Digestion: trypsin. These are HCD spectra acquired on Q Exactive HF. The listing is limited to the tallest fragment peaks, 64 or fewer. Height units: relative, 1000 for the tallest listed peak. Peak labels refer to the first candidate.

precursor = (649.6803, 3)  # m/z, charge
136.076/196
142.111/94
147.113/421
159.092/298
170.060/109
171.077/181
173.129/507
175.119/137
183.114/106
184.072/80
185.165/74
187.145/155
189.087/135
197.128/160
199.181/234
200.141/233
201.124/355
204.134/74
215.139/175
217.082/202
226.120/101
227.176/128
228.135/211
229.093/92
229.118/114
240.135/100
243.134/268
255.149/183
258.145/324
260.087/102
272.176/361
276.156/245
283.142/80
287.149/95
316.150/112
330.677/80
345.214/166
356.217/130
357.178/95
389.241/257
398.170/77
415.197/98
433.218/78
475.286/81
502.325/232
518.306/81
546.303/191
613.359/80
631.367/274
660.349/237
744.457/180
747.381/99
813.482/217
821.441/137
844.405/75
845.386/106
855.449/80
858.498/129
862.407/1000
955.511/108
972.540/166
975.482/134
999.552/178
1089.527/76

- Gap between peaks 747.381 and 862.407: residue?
  gap=115.026; residue=aspartate (D); residue mass=115.027

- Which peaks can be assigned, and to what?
  y(1) +K = 147.113, y(2) +E = 276.156, y(3) +L = 389.241, y(4) +L = 502.325, y(5) +E = 631.367, y(6) +L = 744.457, y(7) +N = 858.498, y(8) +N = 972.540, b(3) +FRE = 433.218, b(4) +L = 546.303, b(5) +N = 660.349, b(5) 2+ = 330.677, b(6) +S = 747.381, b(7) +D = 862.407, b(8) +L = 975.482, b(9) +N = 1089.527, y(2)-H2O = 258.145, y(5)-H2O = 613.359, y(8)-NH3 = 955.511, b(2)-NH3 = 287.149, b(7)-H2O = 844.405, b(7)-NH3 = 845.386, a(4) = 518.306, LL-CO internal = 199.181, LN-CO internal = 200.141, DL-CO internal = 201.124, EL-CO internal = 215.139, LL internal = 227.176, LN internal = 228.135, NN internal = 229.093, DL internal = 229.118, EL internal = 243.134, SDL internal = 316.150, LEL internal = 356.217, ELN internal = 357.178

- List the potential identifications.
  FRELNSDLNNLELLEK (99%)

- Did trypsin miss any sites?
  1: after R2.

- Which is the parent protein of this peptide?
  Histidine--tRNA ligase (hars-1, P34183, Caenorhabditis elegans), residues 280 to 295.